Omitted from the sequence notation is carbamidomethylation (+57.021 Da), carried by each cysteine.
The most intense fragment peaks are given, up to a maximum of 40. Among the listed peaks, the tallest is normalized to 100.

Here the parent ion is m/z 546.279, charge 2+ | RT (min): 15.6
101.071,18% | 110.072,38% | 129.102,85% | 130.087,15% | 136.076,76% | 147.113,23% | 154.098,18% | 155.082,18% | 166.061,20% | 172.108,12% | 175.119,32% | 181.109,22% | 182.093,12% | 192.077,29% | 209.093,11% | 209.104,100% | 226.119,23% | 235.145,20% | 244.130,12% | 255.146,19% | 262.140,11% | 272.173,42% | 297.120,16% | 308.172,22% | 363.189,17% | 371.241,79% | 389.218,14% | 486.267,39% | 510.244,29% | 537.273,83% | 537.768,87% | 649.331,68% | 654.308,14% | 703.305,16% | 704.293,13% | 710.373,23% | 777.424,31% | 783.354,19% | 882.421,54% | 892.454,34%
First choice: QADKYDVPR (0.99)
Mods: none
Molecular formula: C47H74N14O16
Matched intensity: 53%
Taxon: Mycobacterium tuberculosis
Observed mass: 1090.543 Da
Stretches of unproven order: Q1-A2
Peak labels: 101.071 (a1), 136.076 (imm Y), 172.108 (a2), 175.119 (y1), 182.093 (b2-H2O), 244.130 (internal-DK), 255.146 (y2-NH3), 272.173 (y2), 297.120 (b3-H2O), 371.241 (y3), 389.218 (y6²⁺), 486.267 (y4), 537.273 (precursor-H2O²⁺), 537.768 (precursor-NH3²⁺), 649.331 (y5), 703.305 (b6-H2O), 704.293 (b6-NH3), 777.424 (y6), 892.454 (y7)

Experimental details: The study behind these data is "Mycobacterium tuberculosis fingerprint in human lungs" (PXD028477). The study's record names Homo sapiens and Mycobacterium tuberculosis H37Rv. The sample: material: exhaled breath condensate; extract: total protein, trypsin digest. For digestion, trypsin was used. The measurements were made on Q Exactive HF-X.